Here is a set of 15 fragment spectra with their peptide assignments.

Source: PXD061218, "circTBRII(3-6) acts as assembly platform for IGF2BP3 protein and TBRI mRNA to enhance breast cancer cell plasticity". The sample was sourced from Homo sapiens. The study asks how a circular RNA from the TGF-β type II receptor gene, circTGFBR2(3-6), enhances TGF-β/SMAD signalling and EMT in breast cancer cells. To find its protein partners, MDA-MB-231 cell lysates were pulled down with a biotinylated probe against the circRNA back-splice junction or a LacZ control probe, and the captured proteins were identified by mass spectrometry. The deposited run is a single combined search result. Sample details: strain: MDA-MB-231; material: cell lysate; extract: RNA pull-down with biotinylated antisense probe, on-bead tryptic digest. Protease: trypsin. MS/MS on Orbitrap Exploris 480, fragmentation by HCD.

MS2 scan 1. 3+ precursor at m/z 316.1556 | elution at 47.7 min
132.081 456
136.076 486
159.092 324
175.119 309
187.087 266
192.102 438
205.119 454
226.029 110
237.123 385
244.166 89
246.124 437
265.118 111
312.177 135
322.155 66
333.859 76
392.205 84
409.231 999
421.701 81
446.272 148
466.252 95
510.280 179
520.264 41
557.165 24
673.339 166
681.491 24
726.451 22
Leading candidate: SWYTPHR
Confidence: 99%
Next best: n/a
Formula: C44H59N13O11; Protein match: Activating signal cointegrator 1 (TRIP4, Q15650); Observed mass: 945.445 Da; Order not fixed by the main ion series: S1-W2
Peak annotations: 136.076: immonium Y, 159.092: immonium W, 175.119: y(1), 205.119: y(3)²⁺, 237.123: int. YT-CO, 246.124: a(2), 265.118: int. YT, 312.177: y(2), 392.205: y(3)-NH3, 409.231: y(3), 421.701: y(6)-NH3²⁺, 510.280: y(4), 673.339: y(5)

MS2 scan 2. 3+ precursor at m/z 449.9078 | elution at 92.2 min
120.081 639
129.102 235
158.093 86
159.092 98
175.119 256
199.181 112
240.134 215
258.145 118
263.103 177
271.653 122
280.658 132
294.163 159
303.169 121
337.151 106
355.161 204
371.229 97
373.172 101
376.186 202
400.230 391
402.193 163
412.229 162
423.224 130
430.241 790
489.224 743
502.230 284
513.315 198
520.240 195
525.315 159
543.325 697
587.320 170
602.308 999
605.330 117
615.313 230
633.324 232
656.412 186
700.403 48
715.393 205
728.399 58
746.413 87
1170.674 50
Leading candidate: VADSKTLLESER
Confidence: 90%
Next best: n/a
Formula: C56H98N16O22; Protein match: Ribonuclease H2 subunit A (RNASEH2A, O75792); Observed mass: 1346.702 Da; Order not fixed by the main ion series: V1-S4, K5-T6, E9-E11
Peak annotations: 158.093: y(1)-NH3, 175.119: y(1), 258.145: a(3), 355.161: b(4)-H2O, 373.172: b(4), 502.230: y(4)-H2O, 520.240: y(4), 602.308: b(6), 615.313: y(5)-H2O, 633.324: y(5), 715.393: b(7), 728.399: y(6)-H2O, 746.413: y(6)

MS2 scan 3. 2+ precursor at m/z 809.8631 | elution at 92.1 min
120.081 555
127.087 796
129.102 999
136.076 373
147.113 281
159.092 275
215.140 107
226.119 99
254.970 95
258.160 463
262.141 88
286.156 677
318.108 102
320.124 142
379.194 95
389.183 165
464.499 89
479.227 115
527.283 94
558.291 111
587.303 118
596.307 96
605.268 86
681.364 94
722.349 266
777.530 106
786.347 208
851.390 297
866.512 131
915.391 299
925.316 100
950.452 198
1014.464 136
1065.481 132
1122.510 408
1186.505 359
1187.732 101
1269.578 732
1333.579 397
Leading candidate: VWFGDVEAETM[+15.9949]YR
Confidence: 90%
Next best: n/a
Formula: C73H103N17O23S; Observed mass: 1617.712 Da; Order not fixed by the main ion series: V1-W2, G4-D5, A8-R13
Peak annotations: 120.081: immonium F, 136.076: immonium Y, 159.092: immonium W, 258.160: a(2), 286.156: b(2), 320.124: int. FGD, 605.268: b(5), 722.349: y(6)-CH4SO, 786.347: y(6), 851.390: y(7)-CH4SO, 915.391: y(7), 1014.464: y(8), 1065.481: y(9)-CH4SO, 1122.510: y(10)-CH4SO, 1186.505: y(10), 1269.578: y(11)-CH4SO, 1333.579: y(11)

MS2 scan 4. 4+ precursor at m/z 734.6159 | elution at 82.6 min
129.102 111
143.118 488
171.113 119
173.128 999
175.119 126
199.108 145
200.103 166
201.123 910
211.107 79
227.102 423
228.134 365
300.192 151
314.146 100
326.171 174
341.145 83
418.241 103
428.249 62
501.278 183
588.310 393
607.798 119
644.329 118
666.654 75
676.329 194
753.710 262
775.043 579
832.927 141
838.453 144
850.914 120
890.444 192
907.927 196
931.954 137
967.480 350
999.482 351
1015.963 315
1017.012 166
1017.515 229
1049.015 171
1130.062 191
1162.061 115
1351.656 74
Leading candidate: SLVQANPEVAM[+15.9949]DSIIHM[+15.9949]TQHISPTQR
Confidence: 99%
Next best: n/a
Formula: C123H203N37O42S2; Protein match: Acetyl-CoA carboxylase 1 (ACACA, Q13085); Observed mass: 2934.434 Da; Order not fixed by the main ion series: S1-L2, A5-N6, P7-E8, A10-M11, S13-I15, M17-Q19, H20-I21, P23-Q25
Peak annotations: 143.118: int. VA-CO, 171.113: int. VA, 173.128: a(2), 175.119: y(1), 199.108: int. PT, 200.103: int. QA, 201.123: b(2), 227.102: int. PE, 228.134: int. VQ, 300.192: b(3), 314.146: int. QAN, 326.171: int. PEV, 341.145: int. NPE, 428.249: b(4), 501.278: y(4), 588.310: y(5), 607.798: y(10)²⁺, 644.329: y(11)-CH4SO²⁺, 666.654: y(17)³⁺, 676.329: y(11)²⁺, 775.043: y(20)³⁺, 832.927: y(14)²⁺, 838.453: y(7), 890.444: y(15)²⁺, 967.480: y(17)-CH4SO²⁺, 999.482: y(17)²⁺, 1017.012: y(18)-CH4SO²⁺, 1017.515: y(18)-CH4SO²⁺ 13C, 1049.015: y(18)²⁺, 1130.062: y(20)-CH4SO²⁺, 1162.061: y(20)²⁺, 1351.656: y(11)

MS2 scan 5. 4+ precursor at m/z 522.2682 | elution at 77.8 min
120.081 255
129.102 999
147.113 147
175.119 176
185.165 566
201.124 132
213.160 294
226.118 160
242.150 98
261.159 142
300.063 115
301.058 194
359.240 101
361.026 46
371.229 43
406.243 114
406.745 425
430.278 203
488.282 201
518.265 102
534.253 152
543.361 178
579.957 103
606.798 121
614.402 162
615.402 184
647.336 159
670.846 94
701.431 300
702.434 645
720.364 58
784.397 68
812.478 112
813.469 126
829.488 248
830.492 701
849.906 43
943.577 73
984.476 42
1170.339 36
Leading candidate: KLEM[+15.9949]DLKDLEAHIDSANK
Confidence: 90%
Next best: n/a
Formula: C88H148N24O32S; Protein match: Myosin-9 (MYH9, P35579); Observed mass: 2085.044 Da; Order not fixed by the main ion series: K1-E3, D5-L6, D8-L9, E10-A11, D14-A16
Peak annotations: 129.102: y(1)-H2O, 147.113: y(1), 261.159: y(2), 371.229: b(3), 518.265: b(4), 534.253: y(5), 606.798: y(11)²⁺, 647.336: y(6), 670.846: y(12)²⁺, 720.364: b(12)²⁺, 784.397: y(7), 849.906: y(15)-NH3²⁺, 984.476: y(9)

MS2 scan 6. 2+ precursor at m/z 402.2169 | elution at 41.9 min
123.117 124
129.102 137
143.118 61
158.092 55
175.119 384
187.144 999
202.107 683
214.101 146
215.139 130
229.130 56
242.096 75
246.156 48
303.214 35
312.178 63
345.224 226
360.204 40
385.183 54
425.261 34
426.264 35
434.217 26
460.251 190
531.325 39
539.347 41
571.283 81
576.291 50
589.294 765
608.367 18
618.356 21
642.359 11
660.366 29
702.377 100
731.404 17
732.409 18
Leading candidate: TLEDVAR
Confidence: 99%
Next best: n/a
Formula: C33H58N10O13; Protein match: Coiled-coil domain-containing protein 8 (CCDC8, Q9H0W5); Observed mass: 802.419 Da; Order not fixed by the main ion series: none
Peak annotations: 158.092: y(1)-NH3, 175.119: y(1), 187.144: a(2), 215.139: b(2), 229.130: y(2)-NH3, 246.156: y(2), 345.224: y(3), 460.251: y(4), 571.283: y(5)-H2O, 589.294: y(5), 702.377: y(6)

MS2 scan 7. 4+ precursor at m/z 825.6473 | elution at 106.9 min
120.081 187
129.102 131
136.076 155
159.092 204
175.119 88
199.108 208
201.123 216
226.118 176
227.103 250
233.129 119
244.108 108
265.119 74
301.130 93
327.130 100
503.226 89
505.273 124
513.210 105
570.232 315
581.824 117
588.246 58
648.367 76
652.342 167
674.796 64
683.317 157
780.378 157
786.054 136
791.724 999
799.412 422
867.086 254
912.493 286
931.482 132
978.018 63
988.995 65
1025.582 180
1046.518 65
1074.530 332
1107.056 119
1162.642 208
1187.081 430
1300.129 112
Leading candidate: EGTGWGLPEPQGNDDNDQKVHLIFFGSSVR
Confidence: 90%
Next best: n/a
Formula: C145H215N41O48; Protein match: CST complex subunit CTC1 (CTC1, Q2NKJ3); Observed mass: 3298.560 Da; Order not fixed by the main ion series: E1-G6, P8-E9, P10-Q11, G12-N13, D15-V20, G26-V29
Peak annotations: 120.081: immonium F, 159.092: immonium W, 175.119: y(1), 199.108: int. PE-CO, 226.118: int. PQ, 227.103: int. PE, 244.108: int. GW, 301.130: int. GWG, 327.130: b(4)-H2O, 505.273: y(5), 513.210: b(5)-H2O, 570.232: b(6)-H2O, 581.824: y(10)²⁺, 588.246: b(6), 652.342: y(6), 683.317: b(7)-H2O, 791.724: y(21)³⁺, 799.412: y(7), 867.086: y(23)³⁺, 912.493: y(8), 931.482: y(16)²⁺, 988.995: y(17)²⁺, 1025.582: y(9), 1074.530: y(19)²⁺, 1162.642: y(10), 1187.081: y(21)²⁺, 1300.129: y(23)²⁺

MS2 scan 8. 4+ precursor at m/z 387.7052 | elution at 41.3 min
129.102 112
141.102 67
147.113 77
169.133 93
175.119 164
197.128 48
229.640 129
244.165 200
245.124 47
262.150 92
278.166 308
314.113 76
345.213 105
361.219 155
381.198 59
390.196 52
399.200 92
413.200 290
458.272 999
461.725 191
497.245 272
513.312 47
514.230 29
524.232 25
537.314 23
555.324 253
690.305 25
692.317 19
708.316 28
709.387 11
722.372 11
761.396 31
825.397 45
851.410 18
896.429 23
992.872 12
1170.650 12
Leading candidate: HM[+15.9949]KPSVEPAPPVSR
Confidence: 99%
Next best: n/a
Formula: C67H110N20O20S; Protein match: Ribonuclease H1 (RNASEH1, O60930); Observed mass: 1546.792 Da; Order not fixed by the main ion series: H1-K3, P4-E7
Peak annotations: 169.133: int. PV-CO, 175.119: y(1), 197.128: int. PV, 229.640: y(4)²⁺, 245.124: y(2)-NH3, 262.150: y(2), 278.166: y(5)²⁺, 361.219: y(3), 413.200: b(3), 458.272: y(4), 461.725: b(8)²⁺, 497.245: b(9)²⁺, 537.314: y(5)-H2O, 555.324: y(5), 761.396: b(7)-CH4SO, 825.397: b(7)

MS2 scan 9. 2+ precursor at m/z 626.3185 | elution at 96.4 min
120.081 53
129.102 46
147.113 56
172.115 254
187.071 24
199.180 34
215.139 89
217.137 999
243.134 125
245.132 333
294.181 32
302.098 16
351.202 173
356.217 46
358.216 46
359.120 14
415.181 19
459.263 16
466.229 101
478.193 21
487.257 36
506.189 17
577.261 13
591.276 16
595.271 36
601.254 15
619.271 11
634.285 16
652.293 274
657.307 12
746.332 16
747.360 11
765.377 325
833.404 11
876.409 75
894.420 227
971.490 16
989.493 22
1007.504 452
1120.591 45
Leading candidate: MILELGEDGFK
Confidence: 99%
Next best: n/a
Formula: C56H90N12O18S; Protein match: Mitochondrial genome maintenance exonuclease 1 (MGME1, Q9BQP7); Observed mass: 1250.622 Da; Order not fixed by the main ion series: none
Peak annotations: 120.081: immonium F, 129.102: y(1)-H2O, 147.113: y(1), 187.071: int. GE, 215.139: int. LE-CO, 217.137: a(2), 243.134: int. LE, 245.132: b(2), 294.181: y(2), 302.098: int. GED, 351.202: y(3), 356.217: int. ILE, 358.216: b(3), 359.120: int. GEDG, 415.181: int. LGED, 459.263: a(4), 466.229: y(4), 487.257: b(4), 577.261: y(5)-H2O, 595.271: y(5), 634.285: y(6)-H2O, 652.293: y(6), 747.360: y(7)-H2O, 765.377: y(7), 876.409: y(8)-H2O, 894.420: y(8), 989.493: y(9)-H2O, 1007.504: y(9), 1120.591: y(10)

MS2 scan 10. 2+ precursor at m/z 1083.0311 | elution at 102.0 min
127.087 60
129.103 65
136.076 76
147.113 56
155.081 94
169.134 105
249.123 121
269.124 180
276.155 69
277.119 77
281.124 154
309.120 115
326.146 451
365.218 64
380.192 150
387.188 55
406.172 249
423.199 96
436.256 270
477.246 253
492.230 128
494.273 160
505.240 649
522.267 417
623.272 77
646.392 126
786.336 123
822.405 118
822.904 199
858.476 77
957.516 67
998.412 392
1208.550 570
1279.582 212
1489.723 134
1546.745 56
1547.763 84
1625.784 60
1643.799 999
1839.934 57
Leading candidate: GPGNPVPGPLAPLPDYMSEEK
Confidence: 99%
Next best: n/a
Formula: C97H149N23O31S; Protein match: Pre-mRNA-processing-splicing factor 8 (PRPF8, Q6P2Q9); Observed mass: 2164.048 Da; Order not fixed by the main ion series: G1-P2, G3-N4, P9-L10, P12-L13, P14-D15, S18-E19
Peak annotations: 127.087: a(2), 129.103: y(1)-H2O, 136.076: immonium Y, 147.113: y(1), 155.081: b(2), 269.124: int. PGN, 276.155: y(2), 309.120: b(4)-NH3, 326.146: b(4), 365.218: int. PGPL, 387.188: y(3)-H2O, 406.172: b(5)-NH3, 423.199: b(5), 436.256: int. PGPLA, 492.230: y(4), 494.273: a(6), 505.240: b(6)-NH3, 522.267: b(6), 623.272: y(5), 786.336: y(6), 822.405: y(15)²⁺, 822.904: y(15)²⁺ 13C, 957.516: b(11), 998.412: y(8), 1208.550: y(10), 1279.582: y(11), 1489.723: y(13), 1546.745: y(14), 1625.784: y(15)-H2O, 1643.799: y(15), 1839.934: y(17)

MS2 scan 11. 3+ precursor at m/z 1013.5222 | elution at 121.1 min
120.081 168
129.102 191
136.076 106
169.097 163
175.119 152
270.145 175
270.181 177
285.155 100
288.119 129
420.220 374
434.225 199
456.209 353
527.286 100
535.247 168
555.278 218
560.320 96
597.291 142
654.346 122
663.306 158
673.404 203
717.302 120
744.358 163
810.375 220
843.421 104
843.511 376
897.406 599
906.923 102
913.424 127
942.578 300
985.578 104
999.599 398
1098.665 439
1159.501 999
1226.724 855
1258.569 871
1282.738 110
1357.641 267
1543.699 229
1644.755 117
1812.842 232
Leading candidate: KGNIFIGIVGVQPATGEVVFDSFQDSASR
Confidence: 99%
Next best: n/a
Formula: C136H212N36O43; Protein match: DNA mismatch repair protein Msh3 (MSH3, P20585); Observed mass: 3037.545 Da; Order not fixed by the main ion series: K1-F5, G7-I8, P13-A14, G16-E17, F20-D21, S26-S28
Peak annotations: 120.081: immonium F, 169.097: b(2)-NH3, 175.119: y(1), 270.145: int. PAT, 270.181: int. GIV, 285.155: int. GNI, 288.119: int. TGE, 420.220: y(4), 456.209: int. PATGE, 535.247: y(5), 555.278: int. PATGEV, 560.320: b(5), 663.306: y(6), 673.404: b(6), 810.375: y(7), 843.511: b(8), 897.406: y(8), 906.923: y(17)²⁺, 942.578: b(9), 999.599: b(10), 1098.665: b(11), 1159.501: y(10), 1226.724: b(12), 1258.569: y(11), 1357.641: y(12), 1543.699: y(14), 1644.755: y(15), 1812.842: y(17)

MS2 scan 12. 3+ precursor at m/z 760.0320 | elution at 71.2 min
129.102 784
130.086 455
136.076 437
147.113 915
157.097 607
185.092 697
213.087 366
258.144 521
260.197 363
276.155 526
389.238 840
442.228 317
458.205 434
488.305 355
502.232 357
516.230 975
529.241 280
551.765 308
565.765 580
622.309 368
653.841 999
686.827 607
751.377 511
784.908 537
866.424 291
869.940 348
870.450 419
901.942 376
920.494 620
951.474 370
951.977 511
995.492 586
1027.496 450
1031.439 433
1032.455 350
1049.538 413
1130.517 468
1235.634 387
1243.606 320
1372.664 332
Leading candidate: AGPSYSM[+15.9949]PVHAAVQM[+15.9949]TTEQLK
Confidence: 90%
Next best: n/a
Formula: C97H156N26O33S2; Protein match: Helicase-like transcription factor (HLTF, Q14527); Observed mass: 2277.074 Da; Order not fixed by the main ion series: A1-Y5, S6-M7, P8-H10, A11-Q14, M15-Q19
Peak annotations: 129.102: y(1)-H2O, 130.086: y(1)-NH3, 136.076: immonium Y, 147.113: y(1), 260.197: y(2), 458.205: b(5)-H2O, 784.908: y(14)²⁺, 866.424: y(7), 869.940: y(16)-CH4SO²⁺, 901.942: y(16)²⁺, 1235.634: y(11)

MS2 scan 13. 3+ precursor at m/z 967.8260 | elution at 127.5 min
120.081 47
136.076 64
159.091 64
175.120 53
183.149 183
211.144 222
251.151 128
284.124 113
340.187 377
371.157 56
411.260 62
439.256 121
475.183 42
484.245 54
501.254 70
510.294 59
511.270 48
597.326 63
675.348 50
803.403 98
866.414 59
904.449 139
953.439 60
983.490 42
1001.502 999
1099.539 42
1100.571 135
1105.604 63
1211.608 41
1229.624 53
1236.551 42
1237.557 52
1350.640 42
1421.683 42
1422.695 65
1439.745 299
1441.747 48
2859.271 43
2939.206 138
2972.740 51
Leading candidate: YSWTSQLSPADLIPLEVPTGASSPTQR
Confidence: 90%
Next best: n/a
Formula: C129H201N33O43; Protein match: DNA polymerase subunit gamma-1 (POLG, P54098); Observed mass: 2900.456 Da; Order not fixed by the main ion series: Y1-L7, P9-D11, P14-L15, G20-A21, S22-Q26
Peak annotations: 136.076: immonium Y, 159.091: immonium W, 175.120: y(1), 183.149: int. IP-CO, 211.144: int. IP, 284.124: int. PAD, 340.187: int. PLE, 371.157: int. SPAD, 439.256: int. DLIP, 501.254: y(10)²⁺, 510.294: int. PADLI, 675.348: y(6), 803.403: y(8), 866.414: b(7), 904.449: y(9), 953.439: b(8), 983.490: y(10)-H2O, 1001.502: y(10), 1100.571: y(11), 1211.608: y(12)-H2O, 1229.624: y(12), 1236.551: b(11), 1237.557: b(11) 13C, 1439.745: y(14)

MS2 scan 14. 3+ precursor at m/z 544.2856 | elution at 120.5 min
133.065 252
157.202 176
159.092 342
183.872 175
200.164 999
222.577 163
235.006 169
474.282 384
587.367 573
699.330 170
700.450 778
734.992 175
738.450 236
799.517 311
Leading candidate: TDSGNEDLVIIWLR
Confidence: 90%
Next best: n/a
Formula: C72H115N19O24; Protein match: Regulator of nonsense transcripts 1 (UPF1, Q92900); Observed mass: 1629.835 Da; Order not fixed by the main ion series: T1-L8, W12-R14
Peak annotations: 159.092: immonium W, 474.282: y(3), 587.367: y(4), 700.450: y(5), 799.517: y(6)

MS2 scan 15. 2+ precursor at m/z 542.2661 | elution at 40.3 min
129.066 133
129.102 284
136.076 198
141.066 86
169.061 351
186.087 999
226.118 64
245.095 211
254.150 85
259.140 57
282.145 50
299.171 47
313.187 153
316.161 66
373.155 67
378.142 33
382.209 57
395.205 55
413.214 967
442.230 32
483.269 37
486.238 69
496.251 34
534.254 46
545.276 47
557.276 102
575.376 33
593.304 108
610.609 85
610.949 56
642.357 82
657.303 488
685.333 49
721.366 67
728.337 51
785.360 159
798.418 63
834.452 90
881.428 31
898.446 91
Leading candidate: ANLM[+15.9949]AAYTGR
Confidence: 90%
Next best: n/a
Formula: C45H74N14O15S; Protein match: Dynein axonemal heavy chain 1 (DNAH1, Q9P2D7); Observed mass: 1082.518 Da; Order not fixed by the main ion series: A1-N2, M4-A6, Y7-R10
Peak annotations: 136.076: immonium Y, 169.061: b(2)-NH3, 186.087: b(2), 282.145: b(3)-NH3, 299.171: b(3), 316.161: y(3)-NH3, 382.209: b(4)-CH4SO, 496.251: y(4), 721.366: y(7)-CH4SO, 785.360: y(7), 898.446: y(8)